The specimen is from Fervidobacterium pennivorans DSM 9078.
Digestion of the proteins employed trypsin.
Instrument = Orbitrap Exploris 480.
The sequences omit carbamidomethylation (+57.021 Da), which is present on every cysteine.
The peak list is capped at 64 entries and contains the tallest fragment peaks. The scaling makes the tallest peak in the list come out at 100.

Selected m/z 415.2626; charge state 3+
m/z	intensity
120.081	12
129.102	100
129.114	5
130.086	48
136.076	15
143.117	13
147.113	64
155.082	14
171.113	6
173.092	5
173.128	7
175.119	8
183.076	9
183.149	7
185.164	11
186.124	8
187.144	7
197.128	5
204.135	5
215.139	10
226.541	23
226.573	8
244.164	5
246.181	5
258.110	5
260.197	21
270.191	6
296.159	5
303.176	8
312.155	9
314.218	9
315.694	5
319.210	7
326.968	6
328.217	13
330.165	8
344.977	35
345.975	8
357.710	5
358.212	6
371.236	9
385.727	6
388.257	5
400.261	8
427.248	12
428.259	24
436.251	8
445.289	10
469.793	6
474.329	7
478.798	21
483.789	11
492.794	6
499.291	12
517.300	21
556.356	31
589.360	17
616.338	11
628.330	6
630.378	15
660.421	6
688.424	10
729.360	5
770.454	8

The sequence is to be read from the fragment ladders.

The precursor is at m/z 415.2626, its charge is 3+, and its neutral mass is 1242.766 Da.

The y ions, taken from the C-terminus, build up from water plus a proton (19.018):
y1 147.113: +128.095 = K
y2 260.197: +113.084 = L/I
y4 474.329: +214.132 = a gap that may be L/I + T (this step gives no order)
y5 589.360: +115.031 = D
y6 688.424: +99.064 = V
How far from the last y ion to MH+? 555.35 = a gap (residues unknown)

Beginning at a proton (1.007), read the b ions from the N-terminus:
b2 270.191: +269.184 = a gap that may be L/I + R (this step gives no order)
b3 371.236: +101.045 = T
b4 428.259: +57.023 = G
b5 556.356: +128.097 = K
b7 770.454: +214.098 = a gap that may be D + V (this step gives no order)

These singly charged ions give only part of the sequence: <269.184>TGKVD<214.132>LK. I and L are not distinguished.

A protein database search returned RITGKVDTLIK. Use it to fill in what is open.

- RI: calculated 269.185, observed 269.184
- TL: calculated 214.132, observed 214.132
The peptide's calculated mass is 1242.766 Da.

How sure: secure
Labelled peaks: 129.10 is y1-H2O, 129.11 is a1, 130.09 is y1-NH3, 147.11 is y1, 186.12 is b3²⁺, 187.14 is y3²⁺, 197.13 is int. IT-H2O, 215.14 is int. IT, 260.20 is y2, 270.19 is b2, 312.16 is int. DTL-H2O, 319.21 is b6-H2O²⁺, 328.22 is b6²⁺, 330.17 is int. DTL, 371.24 is b3, 385.73 is b7²⁺, 427.25 is b8-H2O²⁺, 428.26 is b4, 436.25 is b8²⁺, 474.33 is y4, 478.80 is y9-H2O²⁺, 483.79 is b9-H2O²⁺, 492.79 is b9²⁺, 556.36 is b5, 589.36 is y5, 688.42 is y6, 770.45 is b7